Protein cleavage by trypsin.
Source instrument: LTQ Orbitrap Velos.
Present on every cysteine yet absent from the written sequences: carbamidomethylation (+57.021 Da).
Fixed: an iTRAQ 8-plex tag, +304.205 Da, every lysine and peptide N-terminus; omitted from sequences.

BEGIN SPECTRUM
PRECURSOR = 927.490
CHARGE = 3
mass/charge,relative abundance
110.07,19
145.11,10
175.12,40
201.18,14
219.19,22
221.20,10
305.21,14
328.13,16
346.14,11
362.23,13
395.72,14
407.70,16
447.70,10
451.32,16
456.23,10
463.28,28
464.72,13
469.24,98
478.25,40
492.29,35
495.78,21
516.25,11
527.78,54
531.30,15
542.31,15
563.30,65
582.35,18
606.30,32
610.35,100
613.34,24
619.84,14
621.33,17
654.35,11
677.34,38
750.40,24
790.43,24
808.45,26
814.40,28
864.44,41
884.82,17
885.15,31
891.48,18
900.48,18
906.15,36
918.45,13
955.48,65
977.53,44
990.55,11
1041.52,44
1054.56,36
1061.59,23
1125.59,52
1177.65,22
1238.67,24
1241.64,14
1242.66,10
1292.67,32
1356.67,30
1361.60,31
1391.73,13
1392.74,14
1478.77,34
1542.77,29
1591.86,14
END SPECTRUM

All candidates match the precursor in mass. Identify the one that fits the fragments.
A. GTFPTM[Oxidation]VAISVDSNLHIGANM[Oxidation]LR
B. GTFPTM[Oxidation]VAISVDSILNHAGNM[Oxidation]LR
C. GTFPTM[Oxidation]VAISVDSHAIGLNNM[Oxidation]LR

The answer is B. How many b and y ions does each candidate match? 16 for A, 19 for B and 13 for C.

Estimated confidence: 99%
Labelled peaks: 110.07 imm. H; 175.12 y1; 328.13 internal-PTM[Oxidation]-H2O; 346.14 internal-PTM[Oxidation]; 362.23 b1; 407.70 y7++; 463.28 b2; 464.72 y8++; 516.25 internal-PTM[Oxidation]VA; 542.31 y5-CH4SO; 582.35 a3; 606.30 y5; 610.35 b3; 613.34 y6-CH4SO; 621.33 y11++; 677.34 y6; 750.40 y7-CH4SO; 790.43 b5-H2O; 808.45 b5; 814.40 y7; 864.44 y8-CH4SO; 906.15 p-CH4SO+++; 955.48 b6; 977.53 y9-CH4SO; 1041.52 y9; 1054.56 b7; 1061.59 b8-CH4SO; 1125.59 b8; 1177.65 y11-CH4SO; 1238.67 b9; 1241.64 y11; 1292.67 y12-CH4SO; 1356.67 y12; 1478.77 y14-CH4SO; 1542.77 y14; 1591.86 y15-CH4SO